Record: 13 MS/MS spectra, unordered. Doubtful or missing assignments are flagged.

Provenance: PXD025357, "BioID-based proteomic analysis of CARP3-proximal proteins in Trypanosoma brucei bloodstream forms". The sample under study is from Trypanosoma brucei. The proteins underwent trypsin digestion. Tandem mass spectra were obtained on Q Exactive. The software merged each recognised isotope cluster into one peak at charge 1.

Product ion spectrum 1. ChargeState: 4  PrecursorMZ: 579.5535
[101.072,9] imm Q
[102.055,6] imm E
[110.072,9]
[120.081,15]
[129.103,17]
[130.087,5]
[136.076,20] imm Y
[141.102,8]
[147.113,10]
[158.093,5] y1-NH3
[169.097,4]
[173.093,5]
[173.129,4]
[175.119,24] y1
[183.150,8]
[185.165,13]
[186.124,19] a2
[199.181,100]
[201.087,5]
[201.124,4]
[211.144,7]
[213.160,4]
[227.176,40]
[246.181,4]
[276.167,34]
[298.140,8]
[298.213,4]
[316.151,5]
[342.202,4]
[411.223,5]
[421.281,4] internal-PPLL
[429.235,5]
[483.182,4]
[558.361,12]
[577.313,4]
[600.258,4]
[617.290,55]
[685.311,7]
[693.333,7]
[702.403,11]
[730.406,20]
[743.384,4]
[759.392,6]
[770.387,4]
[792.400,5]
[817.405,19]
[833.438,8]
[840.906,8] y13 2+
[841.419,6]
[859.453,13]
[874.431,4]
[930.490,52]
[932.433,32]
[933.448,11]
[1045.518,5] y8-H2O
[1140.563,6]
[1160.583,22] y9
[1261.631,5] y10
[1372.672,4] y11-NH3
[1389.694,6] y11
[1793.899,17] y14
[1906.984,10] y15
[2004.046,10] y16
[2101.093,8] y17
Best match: NVPPLLYQQTPSREDC[+57.0215]LKR picked at isotope +1 [good]; else N[+0.9840]VPPLLYQQTPSREDC[+57.0215]LKR [speculative]
The extra dalton could be deamidation or an isotope peak.
PTMs: carbamidomethylation on C16
Molecular formula: C100H164N30O31S
Backbone bonds with an ion: 9 of 18

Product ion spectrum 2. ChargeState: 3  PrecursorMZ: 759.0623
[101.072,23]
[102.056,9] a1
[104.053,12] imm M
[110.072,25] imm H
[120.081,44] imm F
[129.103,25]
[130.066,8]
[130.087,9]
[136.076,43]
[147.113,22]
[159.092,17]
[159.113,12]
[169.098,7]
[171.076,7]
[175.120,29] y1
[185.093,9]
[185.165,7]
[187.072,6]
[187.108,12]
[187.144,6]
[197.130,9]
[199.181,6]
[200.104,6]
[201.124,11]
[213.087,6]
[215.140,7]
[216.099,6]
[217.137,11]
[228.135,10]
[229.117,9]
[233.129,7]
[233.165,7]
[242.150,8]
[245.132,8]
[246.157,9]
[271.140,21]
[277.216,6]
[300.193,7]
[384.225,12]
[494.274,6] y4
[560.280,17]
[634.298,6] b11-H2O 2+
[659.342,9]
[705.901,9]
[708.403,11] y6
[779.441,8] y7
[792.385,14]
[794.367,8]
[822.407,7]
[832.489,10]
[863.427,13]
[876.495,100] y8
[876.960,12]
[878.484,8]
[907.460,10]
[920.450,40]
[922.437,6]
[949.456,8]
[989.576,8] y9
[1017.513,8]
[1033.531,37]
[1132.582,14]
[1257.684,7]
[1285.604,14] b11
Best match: EMDKVHNFGLNLPATIATFR picked at isotope +1 [good]
PTMs: none
Molecular formula: C102H160N28O29S
Backbone bonds with an ion: 6 of 19

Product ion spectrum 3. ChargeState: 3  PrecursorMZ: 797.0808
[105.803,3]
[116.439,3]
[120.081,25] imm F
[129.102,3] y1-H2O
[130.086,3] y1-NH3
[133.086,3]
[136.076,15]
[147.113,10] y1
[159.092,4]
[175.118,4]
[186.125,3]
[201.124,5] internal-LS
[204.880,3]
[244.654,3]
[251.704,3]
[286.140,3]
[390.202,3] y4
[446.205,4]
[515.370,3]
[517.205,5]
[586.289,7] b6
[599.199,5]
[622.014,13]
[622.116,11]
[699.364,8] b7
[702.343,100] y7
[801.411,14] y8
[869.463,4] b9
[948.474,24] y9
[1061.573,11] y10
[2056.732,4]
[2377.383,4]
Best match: N[+0.9840]GQTLAIGLSDGSIIFVPSQGGEK [fair]; else NGQ[+0.9840]TLAIGLSDGSIIFVPSQGGEK [speculative]
Positional isomers that this scan does not fully resolve.

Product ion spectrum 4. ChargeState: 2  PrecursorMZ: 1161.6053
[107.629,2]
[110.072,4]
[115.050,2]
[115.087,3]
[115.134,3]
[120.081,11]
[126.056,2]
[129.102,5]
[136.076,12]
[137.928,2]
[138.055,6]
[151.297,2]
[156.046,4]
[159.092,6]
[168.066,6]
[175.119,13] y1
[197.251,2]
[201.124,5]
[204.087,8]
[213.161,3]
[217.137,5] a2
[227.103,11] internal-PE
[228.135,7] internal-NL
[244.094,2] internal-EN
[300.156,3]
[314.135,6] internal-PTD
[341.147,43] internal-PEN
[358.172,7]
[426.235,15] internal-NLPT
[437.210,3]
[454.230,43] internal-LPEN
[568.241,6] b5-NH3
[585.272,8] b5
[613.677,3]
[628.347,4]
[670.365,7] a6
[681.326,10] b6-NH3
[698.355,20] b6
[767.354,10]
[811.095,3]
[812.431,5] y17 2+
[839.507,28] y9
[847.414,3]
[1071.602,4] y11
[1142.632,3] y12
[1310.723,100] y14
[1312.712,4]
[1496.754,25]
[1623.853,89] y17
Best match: MLPENLPTDPAAMTPAAVAAALR picked at isotope +1 [good]
PTMs: none
Molecular formula: C101H169N27O31S2
Backbone bonds with an ion: 7 of 22

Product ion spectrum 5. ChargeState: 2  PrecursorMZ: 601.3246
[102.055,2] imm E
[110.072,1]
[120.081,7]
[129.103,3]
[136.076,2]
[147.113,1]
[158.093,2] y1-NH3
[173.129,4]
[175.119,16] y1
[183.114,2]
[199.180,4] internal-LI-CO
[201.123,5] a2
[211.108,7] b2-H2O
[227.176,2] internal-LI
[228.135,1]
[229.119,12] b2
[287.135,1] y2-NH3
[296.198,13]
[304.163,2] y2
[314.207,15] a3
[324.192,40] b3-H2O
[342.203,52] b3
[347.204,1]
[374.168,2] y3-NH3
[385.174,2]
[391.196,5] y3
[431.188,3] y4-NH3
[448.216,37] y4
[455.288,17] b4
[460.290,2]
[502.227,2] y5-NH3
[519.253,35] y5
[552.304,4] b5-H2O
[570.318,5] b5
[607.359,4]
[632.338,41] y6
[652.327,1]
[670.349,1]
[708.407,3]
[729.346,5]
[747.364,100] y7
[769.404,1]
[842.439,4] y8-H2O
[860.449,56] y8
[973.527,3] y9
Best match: [+27.9949]-LSLIDLAGSER [good]
PTMs: formylation on the N-terminus
Molecular formula: C51H88N14O19
Backbone bonds with an ion: 9 of 10

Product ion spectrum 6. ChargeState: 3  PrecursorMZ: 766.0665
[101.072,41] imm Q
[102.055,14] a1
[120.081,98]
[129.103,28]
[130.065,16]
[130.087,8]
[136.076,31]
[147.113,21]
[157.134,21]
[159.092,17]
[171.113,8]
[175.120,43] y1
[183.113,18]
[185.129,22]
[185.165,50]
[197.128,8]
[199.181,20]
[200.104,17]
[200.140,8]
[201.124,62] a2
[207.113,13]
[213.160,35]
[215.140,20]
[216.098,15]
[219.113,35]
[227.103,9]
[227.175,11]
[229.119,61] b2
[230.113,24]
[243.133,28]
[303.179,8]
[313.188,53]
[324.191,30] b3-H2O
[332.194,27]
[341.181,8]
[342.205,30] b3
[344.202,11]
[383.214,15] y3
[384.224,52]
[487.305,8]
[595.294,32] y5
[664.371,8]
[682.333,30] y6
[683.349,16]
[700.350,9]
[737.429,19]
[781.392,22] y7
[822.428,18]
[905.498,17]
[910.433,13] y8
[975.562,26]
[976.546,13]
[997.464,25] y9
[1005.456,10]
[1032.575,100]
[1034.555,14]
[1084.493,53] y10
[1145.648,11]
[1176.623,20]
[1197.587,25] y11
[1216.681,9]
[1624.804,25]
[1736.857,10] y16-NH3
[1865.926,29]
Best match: EVLVTQVSEILSSEVSPDAHR picked at isotope +1 [firm]
PTMs: none
Molecular formula: C98H163N27O36
Backbone bonds with an ion: 11 of 20

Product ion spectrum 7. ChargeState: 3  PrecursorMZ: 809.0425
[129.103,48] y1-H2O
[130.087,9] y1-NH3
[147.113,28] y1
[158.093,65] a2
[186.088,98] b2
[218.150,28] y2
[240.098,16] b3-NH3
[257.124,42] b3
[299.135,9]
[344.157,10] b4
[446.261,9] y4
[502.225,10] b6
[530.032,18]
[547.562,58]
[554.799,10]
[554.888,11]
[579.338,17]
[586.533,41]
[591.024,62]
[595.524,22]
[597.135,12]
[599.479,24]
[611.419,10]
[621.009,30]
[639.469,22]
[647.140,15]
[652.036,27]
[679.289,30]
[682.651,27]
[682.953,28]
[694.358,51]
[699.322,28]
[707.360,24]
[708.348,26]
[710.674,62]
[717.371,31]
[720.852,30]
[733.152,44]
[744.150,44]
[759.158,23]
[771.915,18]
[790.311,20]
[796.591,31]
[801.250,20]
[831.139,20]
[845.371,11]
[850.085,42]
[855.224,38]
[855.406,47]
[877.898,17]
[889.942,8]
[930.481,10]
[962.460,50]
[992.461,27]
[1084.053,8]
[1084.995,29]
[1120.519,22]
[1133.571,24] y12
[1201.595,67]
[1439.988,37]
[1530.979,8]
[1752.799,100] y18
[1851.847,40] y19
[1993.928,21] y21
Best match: NAASSAAVSSNSEDGGSAASEKEVAK picked at isotope +1 [good]
PTMs: none
Molecular formula: C95H158N30O44
Backbone bonds with an ion: 11 of 25

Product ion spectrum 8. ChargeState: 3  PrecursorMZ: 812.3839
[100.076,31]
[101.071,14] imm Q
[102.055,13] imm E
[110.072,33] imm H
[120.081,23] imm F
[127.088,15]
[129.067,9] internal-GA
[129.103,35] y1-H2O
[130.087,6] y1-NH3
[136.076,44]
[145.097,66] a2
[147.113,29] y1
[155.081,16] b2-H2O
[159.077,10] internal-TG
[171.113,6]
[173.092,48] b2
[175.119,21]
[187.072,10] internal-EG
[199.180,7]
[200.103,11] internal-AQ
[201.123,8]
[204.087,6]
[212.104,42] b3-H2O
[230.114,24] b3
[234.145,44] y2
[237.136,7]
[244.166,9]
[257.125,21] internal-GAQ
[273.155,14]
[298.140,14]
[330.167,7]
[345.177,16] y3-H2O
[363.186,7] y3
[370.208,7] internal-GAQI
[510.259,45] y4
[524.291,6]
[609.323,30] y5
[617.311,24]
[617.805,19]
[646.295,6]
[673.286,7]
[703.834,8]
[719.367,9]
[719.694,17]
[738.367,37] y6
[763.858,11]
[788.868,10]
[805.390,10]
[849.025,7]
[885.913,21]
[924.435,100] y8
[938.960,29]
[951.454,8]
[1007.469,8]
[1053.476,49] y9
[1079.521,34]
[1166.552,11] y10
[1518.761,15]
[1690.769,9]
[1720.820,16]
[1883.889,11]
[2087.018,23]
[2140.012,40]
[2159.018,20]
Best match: ATGAQIVH[+57.0215]TMSDLEGEEVFESK [tentative]; else ATGAQIVHTM[+57.0215]SDLEGEEVFESK [speculative]; else ATGAQIVHTMSD[+57.0215]LEGEEVFESK [speculative]
Positional isomers that this scan does not fully resolve.

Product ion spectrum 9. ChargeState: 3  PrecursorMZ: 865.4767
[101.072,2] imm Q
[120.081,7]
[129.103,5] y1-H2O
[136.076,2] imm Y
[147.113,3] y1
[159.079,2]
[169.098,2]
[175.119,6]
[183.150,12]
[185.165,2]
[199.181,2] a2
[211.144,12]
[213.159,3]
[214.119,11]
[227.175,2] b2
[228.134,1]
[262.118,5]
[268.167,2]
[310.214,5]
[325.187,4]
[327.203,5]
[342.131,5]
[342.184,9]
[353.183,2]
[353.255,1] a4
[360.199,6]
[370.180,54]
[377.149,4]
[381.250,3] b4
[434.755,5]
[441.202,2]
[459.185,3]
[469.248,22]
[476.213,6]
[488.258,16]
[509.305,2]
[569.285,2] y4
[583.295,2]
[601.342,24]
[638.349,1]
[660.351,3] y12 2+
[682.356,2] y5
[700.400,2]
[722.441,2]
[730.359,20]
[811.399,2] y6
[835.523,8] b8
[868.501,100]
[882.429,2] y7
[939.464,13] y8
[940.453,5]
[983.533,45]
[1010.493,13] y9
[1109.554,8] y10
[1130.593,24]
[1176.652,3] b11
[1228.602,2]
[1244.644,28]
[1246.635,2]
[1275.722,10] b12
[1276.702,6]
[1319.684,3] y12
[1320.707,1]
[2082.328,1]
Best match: LIGPLIEVPEDVPIVAGAEIQYMK [tentative]

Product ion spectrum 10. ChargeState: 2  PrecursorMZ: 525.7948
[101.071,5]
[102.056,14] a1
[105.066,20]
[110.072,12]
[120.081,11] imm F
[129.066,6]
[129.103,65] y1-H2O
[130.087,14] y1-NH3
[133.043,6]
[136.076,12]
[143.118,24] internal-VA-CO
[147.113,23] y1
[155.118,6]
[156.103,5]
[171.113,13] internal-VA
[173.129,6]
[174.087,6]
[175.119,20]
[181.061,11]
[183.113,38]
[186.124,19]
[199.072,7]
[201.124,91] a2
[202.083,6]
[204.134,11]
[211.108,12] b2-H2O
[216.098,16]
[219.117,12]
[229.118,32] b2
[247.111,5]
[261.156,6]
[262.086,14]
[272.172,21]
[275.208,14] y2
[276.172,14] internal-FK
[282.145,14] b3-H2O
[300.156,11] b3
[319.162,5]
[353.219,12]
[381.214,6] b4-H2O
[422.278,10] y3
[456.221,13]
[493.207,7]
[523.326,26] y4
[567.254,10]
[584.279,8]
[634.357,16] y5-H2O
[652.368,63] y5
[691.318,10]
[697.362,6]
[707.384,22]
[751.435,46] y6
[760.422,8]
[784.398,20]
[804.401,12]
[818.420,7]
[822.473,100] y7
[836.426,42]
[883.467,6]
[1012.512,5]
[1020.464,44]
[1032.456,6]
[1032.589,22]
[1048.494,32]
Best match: EVAVETFKK [firm]
PTMs: none
Molecular formula: C48H79N11O15
Backbone bonds with an ion: 7 of 8

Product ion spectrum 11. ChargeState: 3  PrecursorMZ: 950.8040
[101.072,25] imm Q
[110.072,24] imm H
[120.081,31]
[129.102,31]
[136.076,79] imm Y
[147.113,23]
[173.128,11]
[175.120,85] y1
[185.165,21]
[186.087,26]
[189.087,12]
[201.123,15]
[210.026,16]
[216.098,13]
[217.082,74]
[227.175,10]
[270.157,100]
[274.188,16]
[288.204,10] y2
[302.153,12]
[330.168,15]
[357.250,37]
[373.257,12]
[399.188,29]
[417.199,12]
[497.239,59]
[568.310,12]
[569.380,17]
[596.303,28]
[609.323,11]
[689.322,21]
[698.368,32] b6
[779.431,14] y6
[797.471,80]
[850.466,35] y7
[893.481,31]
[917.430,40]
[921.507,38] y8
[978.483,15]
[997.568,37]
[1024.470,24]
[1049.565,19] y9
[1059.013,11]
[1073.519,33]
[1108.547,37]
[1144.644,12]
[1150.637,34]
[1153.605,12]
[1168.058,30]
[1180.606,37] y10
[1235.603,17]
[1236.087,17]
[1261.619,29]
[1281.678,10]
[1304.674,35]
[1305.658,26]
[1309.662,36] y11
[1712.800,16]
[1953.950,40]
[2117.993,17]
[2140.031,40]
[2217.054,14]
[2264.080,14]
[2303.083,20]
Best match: HNLYAVQLDGDSGGIEMQAASQYLLR picked at isotope +1 [good]
PTMs: none
Molecular formula: C123H193N35O41S
Backbone bonds with an ion: 9 of 25

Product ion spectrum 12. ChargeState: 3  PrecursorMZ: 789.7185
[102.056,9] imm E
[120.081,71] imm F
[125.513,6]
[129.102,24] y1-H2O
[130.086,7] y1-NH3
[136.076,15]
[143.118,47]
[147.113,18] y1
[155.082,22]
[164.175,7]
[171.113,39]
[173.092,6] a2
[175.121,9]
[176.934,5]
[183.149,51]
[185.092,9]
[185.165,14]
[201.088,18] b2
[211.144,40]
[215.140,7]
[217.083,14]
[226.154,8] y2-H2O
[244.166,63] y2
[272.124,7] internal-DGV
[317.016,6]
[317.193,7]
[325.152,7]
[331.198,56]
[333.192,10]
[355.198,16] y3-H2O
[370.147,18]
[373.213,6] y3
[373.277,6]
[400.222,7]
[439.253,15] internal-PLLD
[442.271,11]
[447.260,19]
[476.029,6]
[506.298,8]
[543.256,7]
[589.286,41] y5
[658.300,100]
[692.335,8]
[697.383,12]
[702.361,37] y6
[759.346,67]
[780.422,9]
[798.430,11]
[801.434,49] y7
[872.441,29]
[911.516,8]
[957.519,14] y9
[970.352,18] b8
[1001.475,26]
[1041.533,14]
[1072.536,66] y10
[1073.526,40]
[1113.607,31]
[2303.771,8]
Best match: AELM[+15.9949]DC[+57.0215]SFPLLDGVVITDEPK picked at isotope +2 [firm]
PTMs: oxidation on M4 and carbamidomethylation on C6
Molecular formula: C103H165N23O36S2
Backbone bonds with an ion: 10 of 20

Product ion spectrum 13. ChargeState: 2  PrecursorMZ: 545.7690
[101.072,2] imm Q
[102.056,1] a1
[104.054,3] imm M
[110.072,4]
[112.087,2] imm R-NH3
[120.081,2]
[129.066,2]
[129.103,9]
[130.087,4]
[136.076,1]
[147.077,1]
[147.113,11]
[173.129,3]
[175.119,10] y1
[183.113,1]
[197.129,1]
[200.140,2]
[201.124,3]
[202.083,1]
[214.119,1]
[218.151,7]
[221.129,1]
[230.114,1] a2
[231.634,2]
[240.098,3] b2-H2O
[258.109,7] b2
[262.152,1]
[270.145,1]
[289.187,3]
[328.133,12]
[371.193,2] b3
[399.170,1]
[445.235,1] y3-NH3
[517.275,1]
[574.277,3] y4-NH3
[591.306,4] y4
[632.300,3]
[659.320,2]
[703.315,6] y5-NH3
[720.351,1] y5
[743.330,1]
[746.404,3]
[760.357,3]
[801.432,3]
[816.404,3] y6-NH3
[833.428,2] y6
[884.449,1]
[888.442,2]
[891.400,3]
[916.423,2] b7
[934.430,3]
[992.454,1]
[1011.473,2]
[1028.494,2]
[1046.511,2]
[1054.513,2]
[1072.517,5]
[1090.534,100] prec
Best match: [+27.9949]-TQLEEMRR [fair]; else T[+27.9949]QLEEMRR [speculative]
Positional isomers that this scan does not fully resolve.